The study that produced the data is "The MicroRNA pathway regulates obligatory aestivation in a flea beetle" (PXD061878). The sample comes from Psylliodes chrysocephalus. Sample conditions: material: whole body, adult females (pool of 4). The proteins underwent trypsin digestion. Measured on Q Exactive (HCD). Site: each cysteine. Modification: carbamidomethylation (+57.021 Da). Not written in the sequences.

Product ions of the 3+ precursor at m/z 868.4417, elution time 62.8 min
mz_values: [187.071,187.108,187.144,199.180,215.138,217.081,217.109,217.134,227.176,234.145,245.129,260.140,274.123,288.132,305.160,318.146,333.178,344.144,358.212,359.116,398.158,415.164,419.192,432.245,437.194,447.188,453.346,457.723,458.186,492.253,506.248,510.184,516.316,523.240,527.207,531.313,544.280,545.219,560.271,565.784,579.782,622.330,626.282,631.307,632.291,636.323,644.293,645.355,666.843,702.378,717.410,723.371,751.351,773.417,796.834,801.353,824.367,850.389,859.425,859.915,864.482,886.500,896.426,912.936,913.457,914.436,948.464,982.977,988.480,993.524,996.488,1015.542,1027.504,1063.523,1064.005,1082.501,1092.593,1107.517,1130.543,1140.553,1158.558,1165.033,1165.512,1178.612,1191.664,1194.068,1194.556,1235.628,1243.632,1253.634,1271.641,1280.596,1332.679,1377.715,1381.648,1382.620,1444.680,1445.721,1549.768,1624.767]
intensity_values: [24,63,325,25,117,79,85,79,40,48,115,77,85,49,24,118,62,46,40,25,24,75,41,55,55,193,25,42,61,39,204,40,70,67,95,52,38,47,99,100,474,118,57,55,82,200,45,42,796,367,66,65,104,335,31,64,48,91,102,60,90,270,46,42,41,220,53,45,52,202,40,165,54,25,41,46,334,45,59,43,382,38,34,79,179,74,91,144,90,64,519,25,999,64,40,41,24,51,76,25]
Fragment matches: 187.07 -> int. GE, 217.08 -> int. ES, 217.13 -> int. PF-CO, 245.13 -> int. PF, 318.15 -> int. PGY, 358.21 -> int. LPF, 447.19 -> int. PGYE, 457.72 -> b(8)²⁺, 506.25 -> b(9)²⁺, 516.32 -> y(4), 560.27 -> int. PGYEL, 579.78 -> b(10)²⁺, 631.31 -> int. PGYELA, 636.32 -> b(11)²⁺, 645.36 -> y(5), 666.84 -> y(12)²⁺, 702.38 -> y(6), 773.42 -> y(7), 801.35 -> b(7), 886.50 -> y(8), 896.43 -> b(8)-H2O, 914.44 -> b(8), 1015.54 -> y(9), 1140.55 -> b(10)-H2O, 1158.56 -> b(10), 1178.61 -> y(10), 1235.63 -> y(11), 1253.63 -> b(11)-H2O, 1271.64 -> b(11), 1332.68 -> y(12)
What it could be:
#1 FKHESGDLPFIPGYELAGEVIER - 0.99
Modifications: none
Elemental formula: C120H179N29O36
Precursor mass error: -1.3 ppm
Matched intensity: 57%
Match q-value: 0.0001
Protein match: Enoyl reductase (ER) domain-containing protein (PSYICH_LOCUS15516, A0A9P0D6D8)
Protein's organism: Psylliodes chrysocephalus